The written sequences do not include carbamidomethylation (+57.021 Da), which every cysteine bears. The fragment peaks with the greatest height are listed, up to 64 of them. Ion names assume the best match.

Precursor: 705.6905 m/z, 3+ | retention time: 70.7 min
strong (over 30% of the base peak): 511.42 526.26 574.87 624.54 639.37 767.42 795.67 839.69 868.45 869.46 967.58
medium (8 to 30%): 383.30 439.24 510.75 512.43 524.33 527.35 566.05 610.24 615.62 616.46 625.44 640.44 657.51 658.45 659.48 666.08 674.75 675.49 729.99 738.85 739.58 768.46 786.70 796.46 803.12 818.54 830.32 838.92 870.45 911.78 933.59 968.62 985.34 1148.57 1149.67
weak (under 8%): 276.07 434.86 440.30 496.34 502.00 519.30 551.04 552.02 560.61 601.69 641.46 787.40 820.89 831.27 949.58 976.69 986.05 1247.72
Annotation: y2 (276.07), y3 (439.24), y4 (526.26), y5 (639.37), y6 (767.42), y7 (868.45), y7++ (434.86), y8 (967.58), y13++ (803.12), b3 (383.30), b5 (658.45), b6 (818.54), b7 (933.59), b8++ (510.75), b9 (1148.57), b9++ (574.87), b10 (1247.72), b10++ (624.54), b11++ (674.75), b12++ (738.85), b13++ (795.67), b14++ (838.92), b16++ (985.34), y8-H2O (949.58), b8-H2O++ (502.00), b11-H2O++ (666.08), y3 isotope (440.30), y4 isotope (527.35), b5 isotope (659.48), y6 isotope (768.46), y7 isotope (869.46), y8 isotope (968.62), b9 isotope (1149.67)
What it could be:
  RLLQFCDSQVTQISYEK - confident, 99%
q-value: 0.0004; Protein: Asparagine--tRNA ligase (asnS, Q600N9); Residues: 281-297; Organism: Mesomycoplasma hyopneumoniae; Observed mass: 2114.050 Da; Order not shown by the fragments: R1-L3

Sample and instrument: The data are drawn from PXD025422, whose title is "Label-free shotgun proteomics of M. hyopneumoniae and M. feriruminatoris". The study covers Mesomycoplasma hyopneumoniae 232 and Mycoplasma feriruminatoris. Washed cell pellets lysed in urea or SDS (FASP) buffer, reduced, alkylated, digested with Lys-C then trypsin, C18 desalted; nanoLC C18 120 min gradient on LTQ-Orbitrap Velos Pro, positive DDA top-20 CID. Proteins were proteolysed with trypsin. Spectra were recorded on LTQ Orbitrap Velos using CID fragmentation. Fragment m/z values are accurate only to about 0.5.